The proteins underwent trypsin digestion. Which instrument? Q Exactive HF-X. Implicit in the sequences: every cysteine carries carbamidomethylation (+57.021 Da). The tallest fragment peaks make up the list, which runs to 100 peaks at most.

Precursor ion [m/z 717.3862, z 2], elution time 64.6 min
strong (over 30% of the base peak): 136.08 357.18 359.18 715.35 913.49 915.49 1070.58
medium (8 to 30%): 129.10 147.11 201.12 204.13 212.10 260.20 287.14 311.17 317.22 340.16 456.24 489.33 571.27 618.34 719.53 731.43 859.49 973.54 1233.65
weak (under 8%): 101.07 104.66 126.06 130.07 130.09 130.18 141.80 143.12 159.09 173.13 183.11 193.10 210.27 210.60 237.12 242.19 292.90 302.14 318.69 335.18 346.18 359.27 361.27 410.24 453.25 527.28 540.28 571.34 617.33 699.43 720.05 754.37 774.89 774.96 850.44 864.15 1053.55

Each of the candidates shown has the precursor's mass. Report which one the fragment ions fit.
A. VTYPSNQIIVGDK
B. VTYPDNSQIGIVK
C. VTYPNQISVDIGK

Which one? C, VTYPNQISVDIGK.

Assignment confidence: high, 99%
Peak annotations: 101.07 Q immonium, 129.10 y1-H2O+, 130.09 y1-NH3+, 136.08 Y immonium, 147.11 y1+, 173.13 a2+, 183.11 b2-H2O+, 201.12 b2+, 204.13 y2+, 212.10 int PN, 302.14 int SVD, 317.22 y3+, 340.16 int PNQ, 346.18 b3-H2O+, 453.25 int PNQI, 527.28 y10-NH3++, 540.28 int PNQIS, 617.33 y11++, 618.34 y6+, 731.43 y7+, 859.49 y8+, 973.54 y9+, 1053.55 y10-NH3+, 1070.58 y10+, 1233.65 y11+